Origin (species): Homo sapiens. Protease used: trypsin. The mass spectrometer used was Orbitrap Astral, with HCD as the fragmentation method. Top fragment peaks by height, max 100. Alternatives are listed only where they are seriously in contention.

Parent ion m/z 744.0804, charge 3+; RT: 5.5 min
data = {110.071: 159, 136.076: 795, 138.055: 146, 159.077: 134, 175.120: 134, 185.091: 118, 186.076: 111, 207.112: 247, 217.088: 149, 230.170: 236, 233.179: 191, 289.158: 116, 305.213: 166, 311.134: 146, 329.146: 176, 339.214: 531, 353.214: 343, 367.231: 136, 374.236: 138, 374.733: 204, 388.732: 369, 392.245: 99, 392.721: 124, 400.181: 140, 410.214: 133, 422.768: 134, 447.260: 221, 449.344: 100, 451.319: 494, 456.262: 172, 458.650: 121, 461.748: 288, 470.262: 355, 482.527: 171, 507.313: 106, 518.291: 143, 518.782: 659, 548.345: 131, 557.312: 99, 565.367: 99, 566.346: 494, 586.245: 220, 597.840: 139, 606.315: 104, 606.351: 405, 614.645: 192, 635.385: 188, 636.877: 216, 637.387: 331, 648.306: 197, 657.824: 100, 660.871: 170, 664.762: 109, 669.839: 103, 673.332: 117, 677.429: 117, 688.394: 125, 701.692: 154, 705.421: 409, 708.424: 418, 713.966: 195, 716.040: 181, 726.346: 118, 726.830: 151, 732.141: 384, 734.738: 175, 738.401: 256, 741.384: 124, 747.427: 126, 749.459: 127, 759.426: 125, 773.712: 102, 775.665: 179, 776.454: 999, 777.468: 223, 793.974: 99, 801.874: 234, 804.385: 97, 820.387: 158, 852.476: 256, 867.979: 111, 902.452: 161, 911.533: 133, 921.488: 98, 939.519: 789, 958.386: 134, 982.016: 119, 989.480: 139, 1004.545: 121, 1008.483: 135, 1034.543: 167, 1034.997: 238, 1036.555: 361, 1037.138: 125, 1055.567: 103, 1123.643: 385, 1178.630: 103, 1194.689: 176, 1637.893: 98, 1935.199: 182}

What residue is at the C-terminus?
Residue: lysine (K).

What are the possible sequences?
[+304.2071]-R[+0.9840]SGVAYIAAPSGSAADK[+304.2071] (85%)

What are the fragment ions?
Y immonium = 136.076; internal SA = 159.077; internal PS = 185.091; cleaved tag = 305.213; internal PSGS = 329.146; b4²⁺ = 353.214; b5²⁺ = 388.732; internal PSGSA = 400.181; internal VAYI = 447.260; y1 = 451.319; b6-NH3²⁺ = 461.748; b6²⁺ = 470.262; b7-NH3²⁺ = 518.291; y8²⁺ = 518.782; y2 = 566.346; b9²⁺ = 597.840; b3 = 606.351; y3 = 637.387; a4 = 677.429; b4-NH3 = 688.394; b4 = 705.421; y4 = 708.424; precursor-NH3³⁺ = 738.401; b5-NH3 = 759.426; b5 = 776.454; y6 = 852.476; y7-H2O = 921.488; b6 = 939.519; y8 = 1036.555; b8 = 1123.643; y10 = 1178.630; b9 = 1194.689

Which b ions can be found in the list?
b3, b4, b5, b6, b8 and b9.

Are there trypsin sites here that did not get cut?
It has none.

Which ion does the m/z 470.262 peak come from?
That's b6²⁺ at m/z 470.262, in other words the first 6 residues (RSGVAY), charge 2+.

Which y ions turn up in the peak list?
y1, y2, y3, y4, y6, y8 and y10.